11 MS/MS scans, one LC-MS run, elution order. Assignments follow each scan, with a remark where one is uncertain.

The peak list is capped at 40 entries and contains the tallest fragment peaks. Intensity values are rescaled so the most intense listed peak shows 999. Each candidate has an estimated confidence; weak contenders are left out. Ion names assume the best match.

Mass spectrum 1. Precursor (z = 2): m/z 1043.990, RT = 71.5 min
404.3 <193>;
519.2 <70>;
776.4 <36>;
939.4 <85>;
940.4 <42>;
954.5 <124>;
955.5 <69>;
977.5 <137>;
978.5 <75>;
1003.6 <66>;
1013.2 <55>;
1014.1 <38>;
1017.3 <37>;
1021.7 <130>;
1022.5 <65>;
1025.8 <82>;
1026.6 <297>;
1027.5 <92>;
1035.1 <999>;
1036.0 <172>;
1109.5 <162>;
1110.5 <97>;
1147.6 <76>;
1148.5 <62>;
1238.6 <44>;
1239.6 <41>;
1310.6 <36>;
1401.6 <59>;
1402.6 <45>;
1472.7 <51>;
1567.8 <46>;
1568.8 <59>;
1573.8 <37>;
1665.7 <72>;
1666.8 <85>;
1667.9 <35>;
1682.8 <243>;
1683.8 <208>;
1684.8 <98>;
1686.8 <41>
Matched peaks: y_3 at 404.3 | y_4 at 519.2 | y_6 at 776.4 | y_7 at 939.4 | y_9 at 1109.5 | y_10 at 1238.6 | y_11 at 1401.6 | y_12 at 1472.7 | y_13 at 1573.8 | y_14 at 1686.8 | b_8 at 977.5 | b_10 at 1147.6 | b_11 at 1310.6 | b_13 at 1567.8 | b_14 at 1682.8 | b_14-17 at 1665.7 | y_7 13C at 940.4 | b_8 13C at 978.5 | y_9 13C at 1110.5 | b_10 13C at 1148.5 | y_10 13C at 1239.6 | y_11 13C at 1402.6 | b_14-17 13C at 1666.8 | b_14 13C at 1683.8
Interpretation: NRELTAYEAVYQEDQTR isolated at M+1
Certainty: moderate
Next best: N[+0.9840]RELTAYEAVYQEDQTR - very low

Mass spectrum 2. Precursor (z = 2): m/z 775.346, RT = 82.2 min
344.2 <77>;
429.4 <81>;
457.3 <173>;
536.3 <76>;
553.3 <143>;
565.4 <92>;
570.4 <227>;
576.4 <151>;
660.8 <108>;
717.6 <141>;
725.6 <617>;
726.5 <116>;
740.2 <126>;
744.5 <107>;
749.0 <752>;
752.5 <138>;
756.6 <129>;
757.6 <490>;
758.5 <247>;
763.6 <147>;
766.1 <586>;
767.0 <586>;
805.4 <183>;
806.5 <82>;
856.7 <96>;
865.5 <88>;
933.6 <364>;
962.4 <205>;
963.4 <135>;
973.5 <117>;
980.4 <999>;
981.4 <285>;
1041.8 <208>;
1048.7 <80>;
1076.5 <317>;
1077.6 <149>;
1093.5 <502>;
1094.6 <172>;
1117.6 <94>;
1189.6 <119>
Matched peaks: y_4 at 565.4 | y_7 at 865.5 | y_8 at 980.4 | y_9 at 1093.5 | y_11^2+ at 660.8 | b_3 at 344.2 | b_4 at 457.3 | b_5 at 570.4 | y_8-18 at 962.4 | y_9-17 at 1076.5 | y_10-17 at 1189.6 | b_5-17 at 553.3 | a_4 at 429.4 | p-18^2+ at 766.1 | y_8-18 13C at 963.4 | y_8 13C at 981.4 | y_9-17 13C at 1077.6 | y_9 13C at 1094.6
Interpretation: DNNLLN[+0.9840]GNEEFNR
Certainty: high
Theoretical neutral mass: 1548.6805 Da
Matched intensity: 47%
Residues the ladder does not order: D1-N2, G7-E9, E10-R13

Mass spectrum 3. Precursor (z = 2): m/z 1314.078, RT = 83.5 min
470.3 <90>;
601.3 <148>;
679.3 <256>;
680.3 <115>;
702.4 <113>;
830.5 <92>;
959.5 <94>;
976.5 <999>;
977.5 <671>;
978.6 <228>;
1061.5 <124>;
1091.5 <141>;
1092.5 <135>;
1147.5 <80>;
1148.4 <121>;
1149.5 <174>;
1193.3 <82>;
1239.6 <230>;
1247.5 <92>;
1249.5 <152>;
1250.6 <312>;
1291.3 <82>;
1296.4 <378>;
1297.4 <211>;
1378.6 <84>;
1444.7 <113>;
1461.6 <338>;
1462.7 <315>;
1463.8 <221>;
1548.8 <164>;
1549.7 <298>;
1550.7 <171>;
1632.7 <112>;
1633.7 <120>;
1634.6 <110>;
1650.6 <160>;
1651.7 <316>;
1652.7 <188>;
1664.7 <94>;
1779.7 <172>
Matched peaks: y_6 at 680.3 | y_9 at 977.5 | y_10 at 1092.5 | y_12 at 1250.6 | y_14 at 1462.7 | y_15 at 1549.7 | y_16 at 1664.7 | y_17 at 1779.7 | b_15 at 1650.6 | y_9-18 at 959.5 | y_14-18 at 1444.7 | b_5-17 at 601.3 | b_6-17 at 702.4 | b_7-18 at 830.5 | b_9-17 at 1061.5 | b_10-18 at 1147.5 | b_10-17 at 1148.4 | b_15-18 at 1632.7 | y_9 13C at 978.6 | y_14 13C at 1463.8 | y_15 13C at 1550.7
Interpretation: QFTQLTEDDSPDGTDPSLSTSN[+0.9840]RD
Certainty: moderate
Next best: QFTQLTEDDSPDGTDPSLSTSNRD isolated at M+1 - very low
Either deamidation, or the instrument picked a heavier isotope.

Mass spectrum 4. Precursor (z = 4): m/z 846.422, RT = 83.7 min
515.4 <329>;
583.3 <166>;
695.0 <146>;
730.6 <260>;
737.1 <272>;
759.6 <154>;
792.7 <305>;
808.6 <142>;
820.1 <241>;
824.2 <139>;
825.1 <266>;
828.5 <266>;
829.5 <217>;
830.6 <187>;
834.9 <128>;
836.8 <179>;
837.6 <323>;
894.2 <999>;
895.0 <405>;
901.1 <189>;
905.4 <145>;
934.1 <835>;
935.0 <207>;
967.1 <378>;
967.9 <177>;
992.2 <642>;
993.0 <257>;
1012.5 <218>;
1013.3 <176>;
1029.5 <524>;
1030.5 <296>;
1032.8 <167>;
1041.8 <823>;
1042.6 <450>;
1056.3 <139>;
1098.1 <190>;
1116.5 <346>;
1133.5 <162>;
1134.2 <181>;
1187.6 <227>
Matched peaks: y_9 at 1029.5 | y_9^2+ at 515.4 | y_10 at 1116.5 | y_11 at 1187.6 | y_17^2+ at 905.4 | y_20^3+ at 737.1 | y_24^3+ at 901.1 | y_26^3+ at 967.1 | y_28^3+ at 1056.3 | b_5 at 583.3 | b_12^2+ at 730.6 | b_15^2+ at 894.2 | b_17^2+ at 992.2 | b_18^2+ at 1041.8 | b_18^3+ at 695.0 | b_19^2+ at 1098.1 | b_20^2+ at 1133.5 | y_9-17 or y_27^3+ at 1012.5 | y_9 13C at 1030.5
Interpretation: TNMHVVEFSEERNNVPVVLASPEDGKVQEK isolated at M+1
Certainty: moderate

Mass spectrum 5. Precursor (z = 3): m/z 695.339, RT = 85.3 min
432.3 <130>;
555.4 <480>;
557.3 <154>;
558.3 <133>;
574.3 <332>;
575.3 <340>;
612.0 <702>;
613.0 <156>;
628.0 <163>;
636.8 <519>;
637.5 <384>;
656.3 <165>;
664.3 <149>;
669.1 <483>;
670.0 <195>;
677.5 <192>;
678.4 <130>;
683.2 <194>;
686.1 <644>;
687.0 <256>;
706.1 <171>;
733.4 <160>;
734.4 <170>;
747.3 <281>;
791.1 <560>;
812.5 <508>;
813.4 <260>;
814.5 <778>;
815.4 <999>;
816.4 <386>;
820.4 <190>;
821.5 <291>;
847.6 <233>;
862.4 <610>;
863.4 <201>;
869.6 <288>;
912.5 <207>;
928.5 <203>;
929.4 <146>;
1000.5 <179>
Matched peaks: y_5 at 575.3 | y_7 at 747.3 | y_8 at 862.4 | y_12^2+ at 636.8 | b_8 at 812.5 | b_11^2+ at 555.4 | b_12^2+ at 612.0 | b_13^2+ at 669.1 | b_17^2+ at 869.6 | y_5-18 at 557.3 | b_8 13C at 813.4 | y_8 13C at 863.4
Interpretation: ARPMADGLPEAIDN[+0.9840]GDITAR
Certainty: high
Theoretical neutral mass: 2083.0004 Da
Matched intensity: 38%
Residues the ladder does not order: A1-L8, P9-A11, N14-G15, D16-I17, T18-R20

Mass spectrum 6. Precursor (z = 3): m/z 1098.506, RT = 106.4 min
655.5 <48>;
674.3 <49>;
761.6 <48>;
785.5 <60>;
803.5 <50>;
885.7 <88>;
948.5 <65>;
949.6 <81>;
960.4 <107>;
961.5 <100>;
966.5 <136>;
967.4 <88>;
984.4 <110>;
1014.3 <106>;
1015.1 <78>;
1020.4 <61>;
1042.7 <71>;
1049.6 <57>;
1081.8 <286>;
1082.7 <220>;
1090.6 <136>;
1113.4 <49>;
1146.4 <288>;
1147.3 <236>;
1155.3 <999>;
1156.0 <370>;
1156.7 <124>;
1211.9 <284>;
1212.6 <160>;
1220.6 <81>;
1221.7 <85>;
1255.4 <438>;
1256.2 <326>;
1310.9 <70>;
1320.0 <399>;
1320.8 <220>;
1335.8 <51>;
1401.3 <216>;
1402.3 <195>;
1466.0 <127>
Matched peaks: y_10 at 1220.6 | y_11 at 1335.8 | y_12^2+ at 761.6 | y_14^2+ at 885.7 | y_15^2+ at 949.6 | y_18^2+ at 1090.6 | y_19^2+ at 1155.3 | y_20^2+ at 1211.9 | y_21^2+ at 1255.4 | y_22^2+ at 1320.0 | y_23^2+ at 1401.3 | y_24^2+ at 1466.0 | y_25^3+ at 1020.4 | b_5 at 655.5 | b_8 at 984.4 | b_9 at 1113.4 | b_8-18 at 966.5
Interpretation: FSQEYESIEPGQQFTWDQSNYEINKPK isolated at M+1
Certainty: moderate

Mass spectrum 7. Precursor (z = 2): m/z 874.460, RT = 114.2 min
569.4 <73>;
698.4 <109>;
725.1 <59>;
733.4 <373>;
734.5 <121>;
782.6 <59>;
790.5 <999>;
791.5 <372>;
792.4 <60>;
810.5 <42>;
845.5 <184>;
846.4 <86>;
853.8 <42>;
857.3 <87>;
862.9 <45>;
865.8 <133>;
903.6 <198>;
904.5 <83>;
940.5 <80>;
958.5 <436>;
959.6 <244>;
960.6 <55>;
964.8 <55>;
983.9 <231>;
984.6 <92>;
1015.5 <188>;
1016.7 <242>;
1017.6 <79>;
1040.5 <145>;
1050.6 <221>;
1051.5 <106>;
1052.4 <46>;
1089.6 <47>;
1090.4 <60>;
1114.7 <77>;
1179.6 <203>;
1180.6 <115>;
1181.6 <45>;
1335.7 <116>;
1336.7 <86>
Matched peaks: y_7 at 733.4 | y_8 at 790.5 | y_9 at 903.6 | y_10 at 1050.6 | y_11 at 1179.6 | y_13 at 1335.7 | y_14^2+ at 725.1 | y_15^2+ at 782.6 | b_6 at 569.4 | b_7 at 698.4 | b_8 at 845.5 | b_9 at 958.5 | b_10 at 1015.5 | b_9-18 at 940.5 | p-18^2+ at 865.8 | y_7 13C at 734.5 | y_8 13C at 791.5 | b_8 13C at 846.4 | y_9 13C at 904.5 | b_9 13C at 959.6 | y_10 13C at 1051.5 | y_11 13C at 1180.6 | y_13 13C at 1336.7
Interpretation: LADIGVEFIGPSSN[+0.9840]SIK
Certainty: high
Theoretical neutral mass: 1746.9040 Da
Matched intensity: 76%
Residues the ladder does not order: L1-A2, G5-V6, P11-K17

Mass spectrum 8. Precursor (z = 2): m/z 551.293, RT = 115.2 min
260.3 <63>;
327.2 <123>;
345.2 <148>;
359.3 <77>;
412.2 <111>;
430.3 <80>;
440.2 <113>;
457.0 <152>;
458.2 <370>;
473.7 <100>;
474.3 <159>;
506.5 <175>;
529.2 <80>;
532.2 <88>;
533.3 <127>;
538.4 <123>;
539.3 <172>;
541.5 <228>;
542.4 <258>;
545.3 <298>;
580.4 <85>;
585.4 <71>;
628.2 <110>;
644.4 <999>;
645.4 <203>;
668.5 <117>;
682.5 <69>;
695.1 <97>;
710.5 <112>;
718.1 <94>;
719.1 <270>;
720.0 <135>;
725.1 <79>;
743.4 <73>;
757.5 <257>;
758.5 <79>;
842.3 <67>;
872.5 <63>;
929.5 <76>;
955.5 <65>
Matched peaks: y_2 at 260.3 | y_3 at 359.3 | y_4 at 474.3 | y_5 at 545.3 | y_6 at 644.4 | y_7 at 757.5 | y_8 at 872.5 | y_9 at 929.5 | b_4 at 345.2 | b_5 at 458.2 | b_7 at 628.2 | b_8 at 743.4 | b_9 at 842.3 | b_10 at 955.5 | b_4-18 at 327.2 | b_5-18 at 440.2 | b_6-18 at 539.3 | a_5 at 430.3 | a_6 at 529.2 | p-18^2+ at 542.4 | y_6 13C at 645.4 | y_7 13C at 758.5
Interpretation: N[+0.9840]GGDIVADVLK
Certainty: very high
Theoretical neutral mass: 1100.5714 Da
Matched intensity: 64%
Residues the ladder does not order: N1-G2

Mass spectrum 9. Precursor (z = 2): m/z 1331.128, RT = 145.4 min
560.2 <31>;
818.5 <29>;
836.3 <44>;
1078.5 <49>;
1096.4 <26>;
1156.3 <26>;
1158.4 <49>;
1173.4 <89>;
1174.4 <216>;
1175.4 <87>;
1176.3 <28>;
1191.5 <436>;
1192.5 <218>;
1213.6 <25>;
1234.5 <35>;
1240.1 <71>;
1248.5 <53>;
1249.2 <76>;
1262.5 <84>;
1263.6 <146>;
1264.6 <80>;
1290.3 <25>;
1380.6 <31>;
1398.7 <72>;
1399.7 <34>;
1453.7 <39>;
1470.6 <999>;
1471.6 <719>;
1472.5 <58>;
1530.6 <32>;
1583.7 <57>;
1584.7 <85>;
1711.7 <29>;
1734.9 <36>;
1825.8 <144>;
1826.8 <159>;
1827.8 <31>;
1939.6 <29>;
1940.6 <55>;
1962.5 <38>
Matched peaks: y_13 at 1470.6 | y_14 at 1583.7 | y_15 at 1711.7 | y_16 at 1825.8 | b_6 at 560.2 | b_8 at 836.3 | b_10 at 1078.5 | b_11 at 1191.5 | b_15 at 1530.6 | y_13-17 at 1453.7 | b_11-18 at 1173.4 | b_11-17 at 1174.4 | b_11-17 13C at 1175.4 | b_11 13C at 1192.5 | y_13 13C at 1471.6 | y_16 13C at 1826.8
Interpretation: SGNSDVYINQIPGGQYTNLQFQAF
Certainty: high
Theoretical neutral mass: 2660.2507 Da
Matched intensity: 73%
Residues the ladder does not order: S1-V6, Y7-I8, P12-Q15, Y16-F24

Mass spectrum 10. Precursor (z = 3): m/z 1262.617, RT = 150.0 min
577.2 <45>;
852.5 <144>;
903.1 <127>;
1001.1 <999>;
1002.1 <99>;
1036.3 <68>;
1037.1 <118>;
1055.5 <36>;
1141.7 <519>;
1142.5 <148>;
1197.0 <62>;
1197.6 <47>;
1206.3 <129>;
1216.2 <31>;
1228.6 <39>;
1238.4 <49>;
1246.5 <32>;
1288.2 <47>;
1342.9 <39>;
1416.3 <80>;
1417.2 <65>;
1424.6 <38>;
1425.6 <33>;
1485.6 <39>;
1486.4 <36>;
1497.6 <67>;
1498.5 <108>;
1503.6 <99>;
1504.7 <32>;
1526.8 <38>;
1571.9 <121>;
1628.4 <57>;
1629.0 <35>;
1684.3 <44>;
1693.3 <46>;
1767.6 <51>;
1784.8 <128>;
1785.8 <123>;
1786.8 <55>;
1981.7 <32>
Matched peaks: y_5 at 577.2 | y_15^2+ at 852.5 | y_16^2+ at 903.1 | y_18^2+ at 1001.1 | y_19^2+ at 1036.3 | y_21^2+ at 1141.7 | y_22^2+ at 1206.3 | y_25^2+ at 1416.3 | y_26^2+ at 1497.6 | y_28^2+ at 1628.4 | y_29^2+ at 1693.3 | b_12 at 1503.6 | b_15 at 1784.8 | y_22-18^2+ at 1197.0 | y_24-18^2+ at 1342.9 | b_12-18 at 1485.6 | a_9 at 1055.5 | b_12 13C at 1504.7 | b_15 13C at 1785.8
Interpretation: SLTVENFYEQYEPLAPVTPSEAEQKEIDSITEK isolated at M+1
Certainty: high
Theoretical neutral mass: 3783.8255 Da
Matched intensity: 69%
Residues the ladder does not order: S1-V4, N6-F7, E9-Y11, P13-L14, P16-V17, P19-D28, S29-K33

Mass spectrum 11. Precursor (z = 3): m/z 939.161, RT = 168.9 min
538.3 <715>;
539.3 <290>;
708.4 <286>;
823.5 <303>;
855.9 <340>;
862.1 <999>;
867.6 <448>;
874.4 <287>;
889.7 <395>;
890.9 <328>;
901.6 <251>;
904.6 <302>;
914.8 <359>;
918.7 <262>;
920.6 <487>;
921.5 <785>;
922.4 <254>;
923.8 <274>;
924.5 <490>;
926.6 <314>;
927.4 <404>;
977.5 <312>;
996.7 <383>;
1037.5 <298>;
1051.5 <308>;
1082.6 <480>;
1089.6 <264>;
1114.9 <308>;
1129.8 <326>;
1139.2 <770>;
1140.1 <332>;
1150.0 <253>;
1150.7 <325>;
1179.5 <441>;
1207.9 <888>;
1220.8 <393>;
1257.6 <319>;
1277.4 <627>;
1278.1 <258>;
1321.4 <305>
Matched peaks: y_4 at 538.3 | y_6 at 708.4 | y_7 at 823.5 | y_8 at 924.5 | y_10 at 1082.6 | y_21^2+ at 1089.6 | y_22^2+ at 1139.2 | b_10 at 1037.5 | b_11 at 1150.7 | b_17^2+ at 867.6 | b_26^2+ at 1321.4 | b_9-17 at 921.5 | b_9-17 13C at 922.4
Interpretation: VNPEVVNSVVIGN[+0.9840]VIQASATDGIYISR
Certainty: low
Next best: VNPEVVNSVVIGNVIQ[+0.9840]ASATDGIYISR - very low
The peaks do not settle the modification site.

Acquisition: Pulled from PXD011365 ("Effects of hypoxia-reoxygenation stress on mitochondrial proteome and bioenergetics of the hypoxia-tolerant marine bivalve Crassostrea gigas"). Derived from Magallana gigas. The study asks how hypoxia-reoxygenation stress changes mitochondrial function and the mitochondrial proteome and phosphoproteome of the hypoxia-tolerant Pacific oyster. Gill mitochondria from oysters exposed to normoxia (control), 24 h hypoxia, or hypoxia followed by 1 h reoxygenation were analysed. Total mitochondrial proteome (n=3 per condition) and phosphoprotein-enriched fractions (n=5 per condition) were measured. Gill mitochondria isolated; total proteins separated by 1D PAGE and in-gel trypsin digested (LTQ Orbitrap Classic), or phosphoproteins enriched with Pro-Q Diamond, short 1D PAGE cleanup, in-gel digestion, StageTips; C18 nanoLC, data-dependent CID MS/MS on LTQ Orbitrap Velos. Recorded for this sample: material: gill mitochondria; extract: phosphoprotein-enriched mitochondrial proteins. The proteins were cleaved with trypsin. MS2 fragmentation method: CID. Fragment m/z values are accurate only to about 0.5.